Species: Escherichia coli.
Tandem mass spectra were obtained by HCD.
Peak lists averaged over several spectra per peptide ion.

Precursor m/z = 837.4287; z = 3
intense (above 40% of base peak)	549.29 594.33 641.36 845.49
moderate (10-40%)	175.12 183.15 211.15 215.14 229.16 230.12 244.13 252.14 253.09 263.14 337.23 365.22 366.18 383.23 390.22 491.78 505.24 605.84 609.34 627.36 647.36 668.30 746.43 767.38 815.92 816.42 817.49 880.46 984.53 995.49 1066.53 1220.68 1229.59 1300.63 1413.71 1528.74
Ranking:
* RYDVLVVHDLAYADIVYDGWK - near certain
PTMs: none | Formula: C118H172N28O33 | Bonds covered: 13 of 20 | Organism: Escherichia coli | Residues whose order the peaks leave open: R1-L5, V16-Y17, G19-K21
What each peak is: b9²⁺ 549.29, b7 845.49, b11²⁺ 641.36, b6 746.43, b10²⁺ 605.84, b14²⁺ M+1 816.42, y10 1229.59, b14²⁺ 815.92, y11 1300.63, y9 1066.53, y3 390.22, internal-HD 253.09, b5 647.36, y8 995.49, internal-VY 263.14, b8²⁺ 491.78, y13 1528.74, y7 880.46, y6 767.38, y4 505.24, y12 1413.71, internal-HDL 366.18